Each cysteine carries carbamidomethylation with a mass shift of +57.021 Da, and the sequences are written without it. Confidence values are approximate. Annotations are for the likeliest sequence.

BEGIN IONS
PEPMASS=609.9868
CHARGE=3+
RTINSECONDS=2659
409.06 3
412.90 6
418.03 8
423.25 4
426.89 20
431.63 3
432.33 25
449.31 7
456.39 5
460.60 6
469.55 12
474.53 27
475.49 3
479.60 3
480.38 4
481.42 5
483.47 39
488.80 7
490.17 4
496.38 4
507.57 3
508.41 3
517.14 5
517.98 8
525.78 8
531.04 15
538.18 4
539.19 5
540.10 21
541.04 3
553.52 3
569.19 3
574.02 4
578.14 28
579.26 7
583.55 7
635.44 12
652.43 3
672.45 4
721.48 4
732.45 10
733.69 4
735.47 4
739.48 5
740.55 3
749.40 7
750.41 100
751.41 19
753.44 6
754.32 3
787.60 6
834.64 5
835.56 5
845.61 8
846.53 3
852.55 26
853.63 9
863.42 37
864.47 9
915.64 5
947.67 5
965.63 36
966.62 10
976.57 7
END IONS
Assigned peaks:
  426.89 b8++
  432.33 y9++
  449.31 y5
  474.53 b9-H2O++
  483.47 b9++
  488.80 y10++
  531.04 b10-H2O++
  540.10 b10++
  635.44 y7
  652.43 b6
  732.45 y8-H2O
  735.47 b7-H2O
  750.41 y8
  751.41 y8 13C
  753.44 b7
  754.32 b7 13C
  852.55 b8
  853.63 b8 13C
  863.42 y9
  864.47 y9 13C
  965.63 b9
  966.62 b9 13C
  976.57 y10
Best match: LSHSNITVLIN[Deamidated]GESGTGK (0.95)
Elemental formula: C77H130N22O29; Monoisotopic mass: 1826.9374 Da; Precursor mass error: +0.6 ppm; Bonds covered: 7 of 17; Residues whose order the peaks leave open: L1-I6, G12-E13, S14-K18

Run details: Proteolytic enzyme: trypsin. Fragment masses are of low resolution, good to about 0.5 m/z.